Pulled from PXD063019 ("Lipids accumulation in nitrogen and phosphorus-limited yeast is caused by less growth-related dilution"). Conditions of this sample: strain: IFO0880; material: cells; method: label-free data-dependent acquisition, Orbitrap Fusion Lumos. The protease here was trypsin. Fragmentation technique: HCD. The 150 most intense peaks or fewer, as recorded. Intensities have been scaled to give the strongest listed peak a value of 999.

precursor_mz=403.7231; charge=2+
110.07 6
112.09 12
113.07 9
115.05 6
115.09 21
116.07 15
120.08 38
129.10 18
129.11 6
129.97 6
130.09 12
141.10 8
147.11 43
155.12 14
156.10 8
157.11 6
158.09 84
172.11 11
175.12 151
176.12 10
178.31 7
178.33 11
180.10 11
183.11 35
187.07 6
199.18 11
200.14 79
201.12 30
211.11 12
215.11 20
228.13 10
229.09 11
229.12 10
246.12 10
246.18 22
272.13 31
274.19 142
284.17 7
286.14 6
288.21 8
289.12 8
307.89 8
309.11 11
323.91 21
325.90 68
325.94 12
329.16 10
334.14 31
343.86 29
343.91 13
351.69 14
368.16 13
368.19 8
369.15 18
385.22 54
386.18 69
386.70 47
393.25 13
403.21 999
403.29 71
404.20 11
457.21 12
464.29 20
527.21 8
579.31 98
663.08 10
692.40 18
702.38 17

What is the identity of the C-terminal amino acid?
Lysine (K)

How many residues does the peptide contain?
It has 7 residues.

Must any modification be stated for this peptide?
No, nothing to report.

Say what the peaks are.
147.11 y1, 246.18 y2, 393.25 y3, 464.29 y4, 579.31 y5, 692.40 y6, 228.13 b2, 129.10 y1-H2O, 130.09 y1-NH3, 211.11 b2-NH3, 200.14 a2, 334.14 internal-DAF, 120.08 Imm-F

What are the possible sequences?
NLDAFVK
How sure: 99%
Next best: -

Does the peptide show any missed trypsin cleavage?
No missed sites.